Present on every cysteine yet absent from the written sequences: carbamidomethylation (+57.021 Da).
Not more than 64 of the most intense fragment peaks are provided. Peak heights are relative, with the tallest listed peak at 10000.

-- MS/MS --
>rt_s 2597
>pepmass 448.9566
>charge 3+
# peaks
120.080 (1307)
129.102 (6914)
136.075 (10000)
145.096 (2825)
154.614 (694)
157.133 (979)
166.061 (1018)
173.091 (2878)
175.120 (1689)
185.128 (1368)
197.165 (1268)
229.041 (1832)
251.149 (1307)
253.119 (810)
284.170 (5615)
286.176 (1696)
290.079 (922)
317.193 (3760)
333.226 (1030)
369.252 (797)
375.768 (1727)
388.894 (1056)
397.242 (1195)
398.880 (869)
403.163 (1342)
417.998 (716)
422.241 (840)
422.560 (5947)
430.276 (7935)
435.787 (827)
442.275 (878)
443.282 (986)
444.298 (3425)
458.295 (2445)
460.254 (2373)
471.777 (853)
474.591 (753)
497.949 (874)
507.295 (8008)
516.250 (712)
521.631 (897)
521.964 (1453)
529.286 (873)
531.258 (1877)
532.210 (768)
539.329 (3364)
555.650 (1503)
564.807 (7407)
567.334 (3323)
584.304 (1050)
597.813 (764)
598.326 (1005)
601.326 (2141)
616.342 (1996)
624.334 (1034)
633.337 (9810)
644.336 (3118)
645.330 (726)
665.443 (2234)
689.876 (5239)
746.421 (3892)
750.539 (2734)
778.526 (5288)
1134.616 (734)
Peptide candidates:
1) KVRLPALHIAAR (90%)
PTMs: none; Formula: C61H109N21O13; Calculated mass: 1343.8514 Da; Stretches of unproven order: K1-A6
Labelled peaks:
175.120,y1
317.193,y3
430.276,y4
567.334,y5
284.170,y5²⁺
665.443,b6
333.226,b6²⁺
778.526,b7
458.295,b8²⁺
443.282,prec-NH3³⁺

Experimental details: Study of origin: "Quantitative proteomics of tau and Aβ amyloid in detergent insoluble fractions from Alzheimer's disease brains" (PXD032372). The sample under study is from Homo sapiens. The sample: material: frontal cortex; clinical group: Alzheimer's disease. Protease used: Lys-N. MS instrument: Orbitrap Eclipse | fragmentation: HCD.